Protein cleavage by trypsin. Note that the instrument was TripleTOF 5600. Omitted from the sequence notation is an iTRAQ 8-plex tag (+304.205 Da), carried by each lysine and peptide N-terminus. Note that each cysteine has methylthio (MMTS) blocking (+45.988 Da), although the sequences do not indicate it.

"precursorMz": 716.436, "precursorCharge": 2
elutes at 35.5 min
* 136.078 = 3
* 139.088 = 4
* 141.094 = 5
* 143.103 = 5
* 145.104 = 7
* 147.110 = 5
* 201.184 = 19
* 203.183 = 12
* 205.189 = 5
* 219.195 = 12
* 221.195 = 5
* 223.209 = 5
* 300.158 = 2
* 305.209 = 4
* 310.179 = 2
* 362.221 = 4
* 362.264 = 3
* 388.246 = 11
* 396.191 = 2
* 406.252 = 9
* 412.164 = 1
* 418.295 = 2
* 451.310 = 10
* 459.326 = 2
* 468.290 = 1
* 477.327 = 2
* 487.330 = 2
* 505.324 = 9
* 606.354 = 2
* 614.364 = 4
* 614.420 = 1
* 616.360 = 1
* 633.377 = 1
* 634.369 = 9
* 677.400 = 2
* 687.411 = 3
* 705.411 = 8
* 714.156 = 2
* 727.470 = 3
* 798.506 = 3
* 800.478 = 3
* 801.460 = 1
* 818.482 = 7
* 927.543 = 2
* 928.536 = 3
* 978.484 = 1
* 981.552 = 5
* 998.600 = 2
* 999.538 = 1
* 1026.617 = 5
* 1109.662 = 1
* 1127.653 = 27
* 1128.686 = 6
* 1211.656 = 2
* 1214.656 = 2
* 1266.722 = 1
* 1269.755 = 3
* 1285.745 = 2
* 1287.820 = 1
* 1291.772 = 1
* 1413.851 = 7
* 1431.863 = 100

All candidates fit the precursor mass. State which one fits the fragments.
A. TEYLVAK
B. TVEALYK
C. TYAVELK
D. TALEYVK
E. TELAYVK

Answer: B (TVEALYK). The number of matched b and y ions is 3 for A, 10 for B, 3 for C, 3 for D and 3 for E.

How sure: 99%
Fragment matches:
136.08 Y immonium
305.21 whole tag
451.31 y1+
477.33 a2+
505.32 b2+
616.36 b3-H2O+
634.37 b3+
687.41 b4-H2O+
705.41 b4+
727.47 y3+
798.51 y4+
800.48 b5-H2O+
818.48 b5+
927.54 y5+
981.55 b6+
1026.62 y6+
1431.86 p+